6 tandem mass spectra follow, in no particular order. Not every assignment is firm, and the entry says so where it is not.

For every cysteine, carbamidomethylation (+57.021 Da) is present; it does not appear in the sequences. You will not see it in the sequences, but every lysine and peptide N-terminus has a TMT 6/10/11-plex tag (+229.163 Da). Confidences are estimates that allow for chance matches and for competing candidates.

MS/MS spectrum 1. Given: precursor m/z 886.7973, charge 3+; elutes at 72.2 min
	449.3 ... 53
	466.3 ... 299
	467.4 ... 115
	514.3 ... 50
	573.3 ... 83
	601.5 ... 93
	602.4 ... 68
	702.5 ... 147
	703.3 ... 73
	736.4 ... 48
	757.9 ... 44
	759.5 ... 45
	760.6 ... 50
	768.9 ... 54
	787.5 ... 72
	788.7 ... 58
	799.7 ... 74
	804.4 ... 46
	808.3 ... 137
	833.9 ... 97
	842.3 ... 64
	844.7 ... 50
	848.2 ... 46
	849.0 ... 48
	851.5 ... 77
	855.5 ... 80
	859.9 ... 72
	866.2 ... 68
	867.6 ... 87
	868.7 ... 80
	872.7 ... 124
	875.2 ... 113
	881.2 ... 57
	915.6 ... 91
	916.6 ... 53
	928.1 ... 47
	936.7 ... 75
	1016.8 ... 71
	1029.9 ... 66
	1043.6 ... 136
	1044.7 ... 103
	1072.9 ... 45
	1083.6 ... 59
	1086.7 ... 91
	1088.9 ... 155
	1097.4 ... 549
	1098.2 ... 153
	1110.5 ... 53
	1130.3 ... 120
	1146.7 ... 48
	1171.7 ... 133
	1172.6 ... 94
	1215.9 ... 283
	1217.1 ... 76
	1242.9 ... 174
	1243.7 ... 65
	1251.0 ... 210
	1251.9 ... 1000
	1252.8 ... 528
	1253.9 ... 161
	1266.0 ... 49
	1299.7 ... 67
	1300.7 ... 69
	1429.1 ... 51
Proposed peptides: {"GLNSWQQQQQQQQQPRPPPR": "secure, 99%"}
Theoretical neutral mass: 2657.3738 Da
Precursor error: -1.4 ppm
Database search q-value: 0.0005
Peak labels:
	449.3 ... 53 "y4-NH3"
	466.3 ... 299 "y4"
	467.4 ... 115 "y4 isotope"
	514.3 ... 50 "b3"
	573.3 ... 83 "?"
	601.5 ... 93 "b4"
	602.4 ... 68 "?"
	702.5 ... 147 "y6-NH3"
	703.3 ... 73 "?"
	736.4 ... 48 "?"
	757.9 ... 44 "?"
	759.5 ... 45 "a5"
	760.6 ... 50 "?"
	768.9 ... 54 "?"
	787.5 ... 72 "b5"
	788.7 ... 58 "?"
	799.7 ... 74 "?"
	804.4 ... 46 "?"
	808.3 ... 137 "y13++"
	833.9 ... 97 "?"
	842.3 ... 64 "?"
	844.7 ... 50 "?"
	848.2 ... 46 "?"
	849.0 ... 48 "?"
	851.5 ... 77 "?"
	855.5 ... 80 "?"
	859.9 ... 72 "?"
	866.2 ... 68 "?"
	867.6 ... 87 "?"
	868.7 ... 80 "?"
	872.7 ... 124 "y14++"
	875.2 ... 113 "?"
	881.2 ... 57 "?"
	915.6 ... 91 "b6"
	916.6 ... 53 "b6 isotope"
	928.1 ... 47 "?"
	936.7 ... 75 "y15++"
	1016.8 ... 71 "?"
	1029.9 ... 66 "?"
	1043.6 ... 136 "b7"
	1044.7 ... 103 "b7 isotope"
	1072.9 ... 45 "?"
	1083.6 ... 59 "?"
	1086.7 ... 91 "y9-NH3"
	1088.9 ... 155 "?"
	1097.4 ... 549 "b16++"
	1098.2 ... 153 "?"
	1110.5 ... 53 "?"
	1130.3 ... 120 "y18++"
	1146.7 ... 48 "?"
	1171.7 ... 133 "b8"
	1172.6 ... 94 "b8 isotope"
	1215.9 ... 283 "?"
	1217.1 ... 76 "?"
	1242.9 ... 174 "b19++"
	1243.7 ... 65 "?"
	1251.0 ... 210 "?"
	1251.9 ... 1000 "?"
	1252.8 ... 528 "?"
	1253.9 ... 161 "?"
	1266.0 ... 49 "?"
	1299.7 ... 67 "b9"
	1300.7 ... 69 "?"
	1429.1 ... 51 "?"

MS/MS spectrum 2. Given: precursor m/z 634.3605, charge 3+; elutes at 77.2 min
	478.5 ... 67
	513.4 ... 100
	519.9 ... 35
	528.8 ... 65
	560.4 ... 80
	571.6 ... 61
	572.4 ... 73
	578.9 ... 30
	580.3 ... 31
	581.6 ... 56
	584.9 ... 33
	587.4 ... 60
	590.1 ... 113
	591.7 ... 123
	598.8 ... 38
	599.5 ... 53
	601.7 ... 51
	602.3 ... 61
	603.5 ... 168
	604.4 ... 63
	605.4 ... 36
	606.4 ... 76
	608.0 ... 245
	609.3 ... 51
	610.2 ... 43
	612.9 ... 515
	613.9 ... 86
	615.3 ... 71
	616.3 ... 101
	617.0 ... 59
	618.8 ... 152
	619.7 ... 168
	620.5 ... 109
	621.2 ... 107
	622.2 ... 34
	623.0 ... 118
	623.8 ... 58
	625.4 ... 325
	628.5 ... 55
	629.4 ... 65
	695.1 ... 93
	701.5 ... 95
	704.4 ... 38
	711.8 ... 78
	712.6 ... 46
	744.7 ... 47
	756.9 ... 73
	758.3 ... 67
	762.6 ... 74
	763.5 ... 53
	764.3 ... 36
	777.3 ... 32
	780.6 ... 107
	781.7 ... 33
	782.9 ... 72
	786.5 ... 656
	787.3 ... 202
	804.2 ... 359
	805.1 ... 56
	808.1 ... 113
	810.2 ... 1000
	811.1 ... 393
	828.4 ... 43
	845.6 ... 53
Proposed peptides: {"RTALVANTSNMPVAAR": "outside chance, 35%", "none of these": "favoured, 65%"}
Peak labels:
	478.5 ... 67 "?"
	513.4 ... 100 "y5"
	519.9 ... 35 "?"
	528.8 ... 65 "?"
	560.4 ... 80 "?"
	571.6 ... 61 "?"
	572.4 ... 73 "?"
	578.9 ... 30 "?"
	580.3 ... 31 "?"
	581.6 ... 56 "?"
	584.9 ... 33 "?"
	587.4 ... 60 "?"
	590.1 ... 113 "?"
	591.7 ... 123 "?"
	598.8 ... 38 "?"
	599.5 ... 53 "?"
	601.7 ... 51 "?"
	602.3 ... 61 "?"
	603.5 ... 168 "?"
	604.4 ... 63 "?"
	605.4 ... 36 "?"
	606.4 ... 76 "?"
	608.0 ... 245 "?"
	609.3 ... 51 "?"
	610.2 ... 43 "?"
	612.9 ... 515 "?"
	613.9 ... 86 "?"
	615.3 ... 71 "?"
	616.3 ... 101 "y12++"
	617.0 ... 59 "?"
	618.8 ... 152 "?"
	619.7 ... 168 "?"
	620.5 ... 109 "?"
	621.2 ... 107 "?"
	622.2 ... 34 "?"
	623.0 ... 118 "?"
	623.8 ... 58 "?"
	625.4 ... 325 "?"
	628.5 ... 55 "?"
	629.4 ... 65 "?"
	695.1 ... 93 "b11++"
	701.5 ... 95 "?"
	704.4 ... 38 "?"
	711.8 ... 78 "?"
	712.6 ... 46 "?"
	744.7 ... 47 "?"
	756.9 ... 73 "?"
	758.3 ... 67 "?"
	762.6 ... 74 "?"
	763.5 ... 53 "?"
	764.3 ... 36 "?"
	777.3 ... 32 "?"
	780.6 ... 107 "?"
	781.7 ... 33 "?"
	782.9 ... 72 "?"
	786.5 ... 656 "?"
	787.3 ... 202 "?"
	804.2 ... 359 "?"
	805.1 ... 56 "?"
	808.1 ... 113 "?"
	810.2 ... 1000 "?"
	811.1 ... 393 "?"
	828.4 ... 43 "?"
	845.6 ... 53 "?"

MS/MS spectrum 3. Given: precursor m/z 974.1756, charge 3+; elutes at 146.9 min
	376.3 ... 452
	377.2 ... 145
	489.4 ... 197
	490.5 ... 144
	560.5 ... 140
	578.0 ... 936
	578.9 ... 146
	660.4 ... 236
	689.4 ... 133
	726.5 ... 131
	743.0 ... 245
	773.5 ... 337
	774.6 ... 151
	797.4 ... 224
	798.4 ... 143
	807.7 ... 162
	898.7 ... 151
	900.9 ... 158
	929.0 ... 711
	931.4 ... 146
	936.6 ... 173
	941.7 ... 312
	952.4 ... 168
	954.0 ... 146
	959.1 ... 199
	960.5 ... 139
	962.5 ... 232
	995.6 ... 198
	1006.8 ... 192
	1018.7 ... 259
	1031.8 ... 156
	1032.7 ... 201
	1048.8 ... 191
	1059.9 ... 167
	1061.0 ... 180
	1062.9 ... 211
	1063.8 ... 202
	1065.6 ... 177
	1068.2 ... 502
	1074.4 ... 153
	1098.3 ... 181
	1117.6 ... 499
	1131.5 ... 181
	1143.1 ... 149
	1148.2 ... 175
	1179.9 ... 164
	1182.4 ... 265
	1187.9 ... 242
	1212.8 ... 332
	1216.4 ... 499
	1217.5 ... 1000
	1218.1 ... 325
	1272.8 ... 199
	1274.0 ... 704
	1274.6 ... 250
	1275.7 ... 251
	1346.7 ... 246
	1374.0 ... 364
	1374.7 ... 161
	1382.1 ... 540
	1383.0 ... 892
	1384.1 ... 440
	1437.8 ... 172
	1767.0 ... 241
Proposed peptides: {"FLGLLYELEENTDKAVECYR": "secure, 99%"}
Theoretical neutral mass: 2919.5094 Da
Precursor error: -1.5 ppm
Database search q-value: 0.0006
Peak labels:
	376.3 ... 452 "?"
	377.2 ... 145 "?"
	489.4 ... 197 "?"
	490.5 ... 144 "?"
	560.5 ... 140 "?"
	578.0 ... 936 "y7++"
	578.9 ... 146 "?"
	660.4 ... 236 "b4"
	689.4 ... 133 "?"
	726.5 ... 131 "y5"
	743.0 ... 245 "y10++"
	773.5 ... 337 "b5"
	774.6 ... 151 "b5 isotope"
	797.4 ... 224 "y6"
	798.4 ... 143 "y6 isotope"
	807.7 ... 162 "y11++"
	898.7 ... 151 "?"
	900.9 ... 158 "?"
	929.0 ... 711 "?"
	931.4 ... 146 "?"
	936.6 ... 173 "b6"
	941.7 ... 312 "?"
	952.4 ... 168 "?"
	954.0 ... 146 "?"
	959.1 ... 199 "?"
	960.5 ... 139 "?"
	962.5 ... 232 "?"
	995.6 ... 198 "?"
	1006.8 ... 192 "?"
	1018.7 ... 259 "?"
	1031.8 ... 156 "?"
	1032.7 ... 201 "?"
	1048.8 ... 191 "?"
	1059.9 ... 167 "?"
	1061.0 ... 180 "?"
	1062.9 ... 211 "b14++"
	1063.8 ... 202 "?"
	1065.6 ... 177 "b7"
	1068.2 ... 502 "?"
	1074.4 ... 153 "y15++"
	1098.3 ... 181 "b15++"
	1117.6 ... 499 "?"
	1131.5 ... 181 "y16++"
	1143.1 ... 149 "?"
	1148.2 ... 175 "?"
	1179.9 ... 164 "?"
	1182.4 ... 265 "?"
	1187.9 ... 242 "y17++"
	1212.8 ... 332 "?"
	1216.4 ... 499 "y18++"
	1217.5 ... 1000 "?"
	1218.1 ... 325 "?"
	1272.8 ... 199 "y19++"
	1274.0 ... 704 "?"
	1274.6 ... 250 "?"
	1275.7 ... 251 "?"
	1346.7 ... 246 "?"
	1374.0 ... 364 "b19++"
	1374.7 ... 161 "?"
	1382.1 ... 540 "?"
	1383.0 ... 892 "?"
	1384.1 ... 440 "?"
	1437.8 ... 172 "?"
	1767.0 ... 241 "b13"

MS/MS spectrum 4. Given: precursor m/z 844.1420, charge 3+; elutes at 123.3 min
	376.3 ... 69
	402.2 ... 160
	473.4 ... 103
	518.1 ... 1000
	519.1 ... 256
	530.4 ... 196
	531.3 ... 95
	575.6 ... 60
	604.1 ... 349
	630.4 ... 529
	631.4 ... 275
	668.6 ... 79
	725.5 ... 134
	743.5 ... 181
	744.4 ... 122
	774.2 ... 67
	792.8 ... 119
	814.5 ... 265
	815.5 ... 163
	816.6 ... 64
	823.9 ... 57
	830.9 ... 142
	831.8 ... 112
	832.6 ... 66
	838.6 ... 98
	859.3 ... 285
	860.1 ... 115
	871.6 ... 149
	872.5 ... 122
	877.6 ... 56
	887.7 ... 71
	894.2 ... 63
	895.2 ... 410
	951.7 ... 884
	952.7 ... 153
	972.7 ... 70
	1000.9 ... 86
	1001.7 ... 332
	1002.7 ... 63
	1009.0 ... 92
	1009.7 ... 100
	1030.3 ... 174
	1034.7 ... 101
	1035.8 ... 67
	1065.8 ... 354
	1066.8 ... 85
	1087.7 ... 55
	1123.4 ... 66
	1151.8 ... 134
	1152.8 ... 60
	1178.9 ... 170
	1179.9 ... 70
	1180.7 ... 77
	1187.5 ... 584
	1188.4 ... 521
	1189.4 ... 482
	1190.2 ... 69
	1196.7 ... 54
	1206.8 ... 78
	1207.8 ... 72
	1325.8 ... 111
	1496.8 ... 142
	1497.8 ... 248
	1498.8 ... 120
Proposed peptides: {"GDLDIAGPNLEGDFKGPK": "secure, 99%"}
Theoretical neutral mass: 2529.4047 Da
Precursor error: -0.2 ppm
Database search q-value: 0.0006
Peak labels:
	376.3 ... 69 "y1"
	402.2 ... 160 "b2"
	473.4 ... 103 "y2"
	518.1 ... 1000 "y5++"
	519.1 ... 256 "?"
	530.4 ... 196 "y3"
	531.3 ... 95 "?"
	575.6 ... 60 "y6++"
	604.1 ... 349 "y7++"
	630.4 ... 529 "b4"
	631.4 ... 275 "b4 isotope"
	668.6 ... 79 "y8++"
	725.5 ... 134 "?"
	743.5 ... 181 "b5"
	744.4 ... 122 "?"
	774.2 ... 67 "?"
	792.8 ... 119 "?"
	814.5 ... 265 "b6"
	815.5 ... 163 "b6 isotope"
	816.6 ... 64 "?"
	823.9 ... 57 "?"
	830.9 ... 142 "y11++"
	831.8 ... 112 "?"
	832.6 ... 66 "?"
	838.6 ... 98 "?"
	859.3 ... 285 "y12++"
	860.1 ... 115 "?"
	871.6 ... 149 "b7"
	872.5 ... 122 "?"
	877.6 ... 56 "?"
	887.7 ... 71 "y4"
	894.2 ... 63 "?"
	895.2 ... 410 "?"
	951.7 ... 884 "?"
	952.7 ... 153 "?"
	972.7 ... 70 "?"
	1000.9 ... 86 "?"
	1001.7 ... 332 "?"
	1002.7 ... 63 "?"
	1009.0 ... 92 "y15++"
	1009.7 ... 100 "?"
	1030.3 ... 174 "?"
	1034.7 ... 101 "y5"
	1035.8 ... 67 "y5 isotope"
	1065.8 ... 354 "?"
	1066.8 ... 85 "?"
	1087.7 ... 55 "?"
	1123.4 ... 66 "?"
	1151.8 ... 134 "?"
	1152.8 ... 60 "?"
	1178.9 ... 170 "?"
	1179.9 ... 70 "?"
	1180.7 ... 77 "?"
	1187.5 ... 584 "?"
	1188.4 ... 521 "?"
	1189.4 ... 482 "?"
	1190.2 ... 69 "?"
	1196.7 ... 54 "?"
	1206.8 ... 78 "y7"
	1207.8 ... 72 "y7 isotope"
	1325.8 ... 111 "?"
	1496.8 ... 142 "b13"
	1497.8 ... 248 "?"
	1498.8 ... 120 "?"

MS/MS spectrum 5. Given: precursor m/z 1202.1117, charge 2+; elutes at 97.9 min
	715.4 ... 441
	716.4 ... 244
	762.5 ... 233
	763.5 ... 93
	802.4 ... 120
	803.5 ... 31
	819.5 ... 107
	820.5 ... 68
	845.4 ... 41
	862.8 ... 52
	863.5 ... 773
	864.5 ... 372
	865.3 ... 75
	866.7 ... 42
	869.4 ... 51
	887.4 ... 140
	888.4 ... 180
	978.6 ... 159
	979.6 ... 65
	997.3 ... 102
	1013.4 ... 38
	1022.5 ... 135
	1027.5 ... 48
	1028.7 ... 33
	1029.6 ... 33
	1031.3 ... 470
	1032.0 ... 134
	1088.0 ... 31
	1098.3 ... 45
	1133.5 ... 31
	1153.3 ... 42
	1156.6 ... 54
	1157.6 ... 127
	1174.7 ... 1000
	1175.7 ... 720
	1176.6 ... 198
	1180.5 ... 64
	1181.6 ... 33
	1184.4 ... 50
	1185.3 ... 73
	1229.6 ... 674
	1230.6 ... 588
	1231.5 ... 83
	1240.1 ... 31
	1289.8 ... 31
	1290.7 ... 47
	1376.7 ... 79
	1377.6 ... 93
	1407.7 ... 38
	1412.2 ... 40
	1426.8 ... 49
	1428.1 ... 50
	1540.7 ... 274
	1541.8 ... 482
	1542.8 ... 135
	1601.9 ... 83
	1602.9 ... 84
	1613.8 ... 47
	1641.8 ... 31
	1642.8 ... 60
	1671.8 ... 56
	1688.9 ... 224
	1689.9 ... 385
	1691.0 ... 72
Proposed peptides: {"IPCDSPQSDPVDTPTSTK": "secure, 99%"}
Theoretical neutral mass: 2402.2041 Da
Precursor error: +2.0 ppm
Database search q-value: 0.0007
Peak labels:
	715.4 ... 441 "b4"
	716.4 ... 244 "b4 isotope"
	762.5 ... 233 "y5"
	763.5 ... 93 "y5 isotope"
	802.4 ... 120 "b5"
	803.5 ... 31 "b5 isotope"
	819.5 ... 107 "?"
	820.5 ... 68 "?"
	845.4 ... 41 "?"
	862.8 ... 52 "?"
	863.5 ... 773 "y6"
	864.5 ... 372 "y6 isotope"
	865.3 ... 75 "?"
	866.7 ... 42 "?"
	869.4 ... 51 "?"
	887.4 ... 140 "?"
	888.4 ... 180 "?"
	978.6 ... 159 "y7"
	979.6 ... 65 "y7 isotope"
	997.3 ... 102 "?"
	1013.4 ... 38 "?"
	1022.5 ... 135 "?"
	1027.5 ... 48 "b7"
	1028.7 ... 33 "b7 isotope"
	1029.6 ... 33 "?"
	1031.3 ... 470 "y17++"
	1032.0 ... 134 "?"
	1088.0 ... 31 "?"
	1098.3 ... 45 "?"
	1133.5 ... 31 "?"
	1153.3 ... 42 "?"
	1156.6 ... 54 "y9-H2O"
	1157.6 ... 127 "y9-NH3"
	1174.7 ... 1000 "y9"
	1175.7 ... 720 "y9 isotope"
	1176.6 ... 198 "?"
	1180.5 ... 64 "?"
	1181.6 ... 33 "?"
	1184.4 ... 50 "?"
	1185.3 ... 73 "?"
	1229.6 ... 674 "b9"
	1230.6 ... 588 "b9 isotope"
	1231.5 ... 83 "?"
	1240.1 ... 31 "?"
	1289.8 ... 31 "y10"
	1290.7 ... 47 "?"
	1376.7 ... 79 "y11"
	1377.6 ... 93 "?"
	1407.7 ... 38 "b11-H2O"
	1412.2 ... 40 "?"
	1426.8 ... 49 "?"
	1428.1 ... 50 "?"
	1540.7 ... 274 "b12"
	1541.8 ... 482 "?"
	1542.8 ... 135 "?"
	1601.9 ... 83 "y13"
	1602.9 ... 84 "y13 isotope"
	1613.8 ... 47 "a13"
	1641.8 ... 31 "b13"
	1642.8 ... 60 "?"
	1671.8 ... 56 "y14-NH3"
	1688.9 ... 224 "y14"
	1689.9 ... 385 "?"
	1691.0 ... 72 "?"

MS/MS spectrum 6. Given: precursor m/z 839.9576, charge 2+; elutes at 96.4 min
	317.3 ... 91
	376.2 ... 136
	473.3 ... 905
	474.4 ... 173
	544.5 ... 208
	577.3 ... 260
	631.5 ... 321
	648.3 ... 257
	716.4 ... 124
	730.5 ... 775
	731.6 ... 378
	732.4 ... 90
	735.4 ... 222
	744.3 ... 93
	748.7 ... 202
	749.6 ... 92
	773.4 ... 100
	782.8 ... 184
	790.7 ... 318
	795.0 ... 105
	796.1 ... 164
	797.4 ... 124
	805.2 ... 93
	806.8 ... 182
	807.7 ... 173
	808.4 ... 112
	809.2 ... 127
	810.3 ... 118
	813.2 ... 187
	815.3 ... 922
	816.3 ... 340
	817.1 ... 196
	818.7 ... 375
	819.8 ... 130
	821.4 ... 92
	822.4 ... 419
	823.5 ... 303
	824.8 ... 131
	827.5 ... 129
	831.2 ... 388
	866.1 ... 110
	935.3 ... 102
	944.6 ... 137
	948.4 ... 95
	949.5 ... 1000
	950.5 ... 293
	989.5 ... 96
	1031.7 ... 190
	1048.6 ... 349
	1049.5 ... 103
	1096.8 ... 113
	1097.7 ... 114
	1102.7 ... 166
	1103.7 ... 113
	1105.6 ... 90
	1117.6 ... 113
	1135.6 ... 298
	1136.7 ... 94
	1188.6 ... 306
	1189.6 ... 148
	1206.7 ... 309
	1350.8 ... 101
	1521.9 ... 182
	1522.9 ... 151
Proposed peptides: {"SMEASVDVSAPK": "secure, 99%"}
Theoretical neutral mass: 1677.9013 Da
Precursor error: -0.4 ppm
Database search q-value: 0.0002
Peak labels:
	317.3 ... 91 "b1"
	376.2 ... 136 "y1"
	473.3 ... 905 "y2"
	474.4 ... 173 "y2 isotope"
	544.5 ... 208 "y3"
	577.3 ... 260 "b3"
	631.5 ... 321 "y4"
	648.3 ... 257 "b4"
	716.4 ... 124 "?"
	730.5 ... 775 "y5"
	731.6 ... 378 "y5 isotope"
	732.4 ... 90 "?"
	735.4 ... 222 "b5"
	744.3 ... 93 "?"
	748.7 ... 202 "?"
	749.6 ... 92 "?"
	773.4 ... 100 "?"
	782.8 ... 184 "?"
	790.7 ... 318 "?"
	795.0 ... 105 "?"
	796.1 ... 164 "?"
	797.4 ... 124 "?"
	805.2 ... 93 "?"
	806.8 ... 182 "?"
	807.7 ... 173 "?"
	808.4 ... 112 "?"
	809.2 ... 127 "?"
	810.3 ... 118 "?"
	813.2 ... 187 "?"
	815.3 ... 922 "?"
	816.3 ... 340 "?"
	817.1 ... 196 "?"
	818.7 ... 375 "?"
	819.8 ... 130 "?"
	821.4 ... 92 "?"
	822.4 ... 419 "?"
	823.5 ... 303 "?"
	824.8 ... 131 "?"
	827.5 ... 129 "y6-H2O"
	831.2 ... 388 "prec-H2O++"
	866.1 ... 110 "?"
	935.3 ... 102 "?"
	944.6 ... 137 "y7"
	948.4 ... 95 "?"
	949.5 ... 1000 "b7"
	950.5 ... 293 "b7 isotope"
	989.5 ... 96 "?"
	1031.7 ... 190 "y8"
	1048.6 ... 349 "b8"
	1049.5 ... 103 "b8 isotope"
	1096.8 ... 113 "?"
	1097.7 ... 114 "?"
	1102.7 ... 166 "y9"
	1103.7 ... 113 "y9 isotope"
	1105.6 ... 90 "?"
	1117.6 ... 113 "b9-H2O"
	1135.6 ... 298 "b9"
	1136.7 ... 94 "b9 isotope"
	1188.6 ... 306 "b10-H2O"
	1189.6 ... 148 "b10-H2O isotope"
	1206.7 ... 309 "b10"
	1350.8 ... 101 "?"
	1521.9 ... 182 "?"
	1522.9 ... 151 "?"

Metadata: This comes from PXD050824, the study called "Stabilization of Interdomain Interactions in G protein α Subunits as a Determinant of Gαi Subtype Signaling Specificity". Organism(s): Homo sapiens. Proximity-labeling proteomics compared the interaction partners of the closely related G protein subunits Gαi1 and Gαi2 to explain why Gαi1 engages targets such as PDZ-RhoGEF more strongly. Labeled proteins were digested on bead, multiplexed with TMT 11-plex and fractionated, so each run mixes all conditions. Digestion: trypsin. Spectra from Orbitrap Fusion, fragmentation method CID. The fragment scans are low resolution (about ±0.5 m/z).